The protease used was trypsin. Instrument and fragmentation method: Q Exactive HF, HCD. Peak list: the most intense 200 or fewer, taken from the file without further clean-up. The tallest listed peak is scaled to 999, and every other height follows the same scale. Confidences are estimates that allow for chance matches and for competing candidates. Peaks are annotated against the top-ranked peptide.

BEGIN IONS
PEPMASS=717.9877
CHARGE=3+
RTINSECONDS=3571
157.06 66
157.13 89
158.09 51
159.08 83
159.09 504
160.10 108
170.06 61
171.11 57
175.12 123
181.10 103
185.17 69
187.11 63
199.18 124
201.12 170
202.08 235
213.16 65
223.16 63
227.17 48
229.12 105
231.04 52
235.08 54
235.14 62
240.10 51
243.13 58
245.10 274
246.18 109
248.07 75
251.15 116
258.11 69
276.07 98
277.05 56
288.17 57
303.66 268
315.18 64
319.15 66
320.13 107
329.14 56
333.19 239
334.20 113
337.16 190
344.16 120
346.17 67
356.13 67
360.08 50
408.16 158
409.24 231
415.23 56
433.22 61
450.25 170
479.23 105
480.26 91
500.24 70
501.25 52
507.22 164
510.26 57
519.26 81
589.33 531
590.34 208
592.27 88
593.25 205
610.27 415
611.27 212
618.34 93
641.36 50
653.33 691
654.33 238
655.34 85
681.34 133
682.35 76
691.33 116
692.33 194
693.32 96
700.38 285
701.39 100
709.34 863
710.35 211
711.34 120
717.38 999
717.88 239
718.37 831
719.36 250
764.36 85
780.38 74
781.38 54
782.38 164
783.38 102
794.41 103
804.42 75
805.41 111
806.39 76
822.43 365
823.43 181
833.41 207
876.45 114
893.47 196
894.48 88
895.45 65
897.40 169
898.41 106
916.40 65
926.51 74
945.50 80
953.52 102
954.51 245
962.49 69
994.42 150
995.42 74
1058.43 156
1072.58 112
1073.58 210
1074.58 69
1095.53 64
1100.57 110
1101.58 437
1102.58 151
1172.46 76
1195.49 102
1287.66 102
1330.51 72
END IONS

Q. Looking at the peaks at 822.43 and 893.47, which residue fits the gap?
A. The residue matching the gap of 71.04 is alanine (A), residue mass 71.04.

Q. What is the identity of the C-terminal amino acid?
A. Lysine (K)

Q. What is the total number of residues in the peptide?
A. Peptide length = 18 residues.

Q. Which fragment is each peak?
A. 709.34 = b6, 653.33 = y5, 589.33 = y5-CH4SO, 610.27 = b5, 822.43 = b7, 654.33 = y5 isotope, 409.24 = y3, 611.27 = b5 isotope, 710.35 = b6 isotope, 590.34 = y5-CH4SO isotope, 833.41 = y7-CH4SO, 593.25 = b5-NH3, 893.47 = b8, 337.16 = b3, 823.43 = b7 isotope, 450.25 = b4, 897.40 = y7, 507.22 = internal PM[Oxidation]YV, 782.38 = y6, 408.16 = internal PM[Oxidation]Y, 994.42 = b17-H2O²⁺, 691.33 = b6-H2O, 876.45 = b8-NH3, 246.18 = y2, 320.13 = b3-NH3, 898.41 = y7 isotope, 783.38 = y6 isotope, 1195.49 = y10-CH4SO, 894.48 = b8 isotope, 592.27 = b5-H2O, 655.34 = y5 2nd isotope, 764.36 = y6-H2O, 1172.46 = y9, 804.42 = b7-H2O, 962.49 = b9-H2O, 346.17 = b6-H2O²⁺, 319.15 = b3-H2O, 1095.53 = b10, 433.22 = b4-NH3

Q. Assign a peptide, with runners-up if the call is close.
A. QAHLC[Carbamidomethyl]VLASN[Deamidated]C[Carbamidomethyl]DEPM[Oxidation]YVK - 99%

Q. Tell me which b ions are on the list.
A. b3, b4, b5, b6, b7, b8 and b10.

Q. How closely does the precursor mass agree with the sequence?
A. The theoretical m/z is 717.9884, which gives an error of -1.0 ppm.